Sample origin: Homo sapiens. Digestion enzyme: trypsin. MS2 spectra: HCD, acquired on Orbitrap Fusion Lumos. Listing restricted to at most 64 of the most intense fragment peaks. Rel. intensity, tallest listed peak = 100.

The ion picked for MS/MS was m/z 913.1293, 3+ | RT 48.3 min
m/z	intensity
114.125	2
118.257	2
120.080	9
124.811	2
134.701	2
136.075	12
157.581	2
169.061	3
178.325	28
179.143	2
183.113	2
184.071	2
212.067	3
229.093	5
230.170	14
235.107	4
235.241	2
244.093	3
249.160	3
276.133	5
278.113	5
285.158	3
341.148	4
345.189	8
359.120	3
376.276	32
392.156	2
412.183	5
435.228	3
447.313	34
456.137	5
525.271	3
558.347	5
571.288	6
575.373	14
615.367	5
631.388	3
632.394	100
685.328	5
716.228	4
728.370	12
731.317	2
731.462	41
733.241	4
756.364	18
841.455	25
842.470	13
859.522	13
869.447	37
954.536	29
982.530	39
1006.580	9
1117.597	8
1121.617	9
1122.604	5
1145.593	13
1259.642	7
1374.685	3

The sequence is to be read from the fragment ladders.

The precursor m/z of 913.1293 at charge 3+ translates to a neutral mass of 2736.366 Da.

The y ions, taken from the C-terminus, build up from water plus a proton (19.018):
y1 376.276: +357.258 = K(+229.16)
y2 447.313: +71.037 = A
y3 575.373: +128.060 = Q
y4 632.394: +57.021 = G
y5 731.462: +99.068 = V
y6 859.522: +128.060 = Q
y7 1006.580: +147.058 = F
y8 1121.617: +115.037 = D
Gap from the last y ion to MH+: 1615.76 = a gap (residues unknown)

b ions, from the N-terminus, starting at a proton (1.007):
b? 345.189: +344.182 = a gap (residues unknown)
b? 571.288: +226.099 = maybe E + P; order not shown
b? 685.328: +114.040 = N
b? 756.364: +71.036 = A
b? 869.447: +113.083 = L/I
b? 982.530: +113.083 = L/I
b? 1145.593: +163.063 = Y
b? 1259.642: +114.049 = N

From b 1259.642, y 1121.617 and the neutral mass: 357.12 = a gap (residues unknown)

Result: [344.182 Da][226.099 Da]NALLYN[357.12 Da]DFQVGQAK(+229.16), incomplete where a mass is shown. L is written for L/I.

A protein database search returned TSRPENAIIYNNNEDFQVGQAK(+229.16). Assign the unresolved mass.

The gap of 344.182 is TSR, calculated 344.181.
The gap of 226.099 is PE, calculated 226.095.
The gap of 357.12 is NNE, calculated 357.128.
Peptide mass: 2736.367 Da (calculated).

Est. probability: 0.99
Ion assignments: 632.39 -> y4+, 731.46 -> y5+, 982.53 -> b9+, 869.45 -> b8+, 447.31 -> y2+, 376.28 -> y1+, 954.54 -> a9+, 841.46 -> a8+, 756.36 -> b7+, 230.17 -> whole tag, 575.37 -> y3+, 859.52 -> y6+, 1145.59 -> b10+, 136.08 -> immonium Y, 728.37 -> a7+, 1006.58 -> y7+, 120.08 -> immonium F, 1121.62 -> y8+, 1117.60 -> a10+, 345.19 -> b3+, 1259.64 -> b11+, 571.29 -> b5+, 615.37 -> y4-NH3+, 278.11 -> internal-YN, 558.35 -> y3-NH3+, 412.18 -> internal-PENA, 276.13 -> internal-FQ, 685.33 -> b6+, 229.09 -> internal-NN, 341.15 -> internal-PEN, 435.23 -> b8++, 525.27 -> internal-PENAI, 285.16 -> internal-QVG, 359.12 -> internal-NED, 244.09 -> internal-EN, 392.16 -> internal-YNN